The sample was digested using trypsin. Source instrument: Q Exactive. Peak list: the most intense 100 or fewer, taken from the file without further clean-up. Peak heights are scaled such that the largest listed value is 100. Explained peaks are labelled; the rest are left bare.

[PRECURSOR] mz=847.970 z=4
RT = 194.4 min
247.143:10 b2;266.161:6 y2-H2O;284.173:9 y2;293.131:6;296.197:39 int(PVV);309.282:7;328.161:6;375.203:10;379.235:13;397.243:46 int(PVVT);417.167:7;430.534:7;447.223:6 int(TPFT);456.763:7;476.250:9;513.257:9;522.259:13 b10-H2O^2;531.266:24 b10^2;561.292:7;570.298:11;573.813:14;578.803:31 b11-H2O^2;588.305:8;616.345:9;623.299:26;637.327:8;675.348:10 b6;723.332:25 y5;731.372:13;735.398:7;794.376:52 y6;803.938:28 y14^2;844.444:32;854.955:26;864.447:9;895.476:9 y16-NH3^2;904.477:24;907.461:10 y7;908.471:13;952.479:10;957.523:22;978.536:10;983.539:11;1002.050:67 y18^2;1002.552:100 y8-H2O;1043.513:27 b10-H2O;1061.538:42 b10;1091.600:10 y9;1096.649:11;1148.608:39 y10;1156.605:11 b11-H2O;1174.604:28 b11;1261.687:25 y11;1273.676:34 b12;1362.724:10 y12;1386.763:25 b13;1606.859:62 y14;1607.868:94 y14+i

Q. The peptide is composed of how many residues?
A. Residue count: 31.

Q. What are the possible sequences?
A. VFEGNKPTTSIVLPVVTPFTLGALIAFYEHK (confident, 99%)

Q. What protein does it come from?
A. Glucose-6-phosphate isomerase (gpi-1, Q7K707), residues 500 to 530.

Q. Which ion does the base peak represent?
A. The m/z 1002.552 peak is y8-H2O, meaning the last 8 residues (LIAFYEHK), charge 1+ after loss of water.

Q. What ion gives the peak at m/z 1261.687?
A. m/z 1261.687 is assigned as y11, that is, the last 11 residues (LGALIAFYEHK), charge 1+.

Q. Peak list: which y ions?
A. y2, y5, y6, y7, y9, y10, y11, y12, y14 and y18.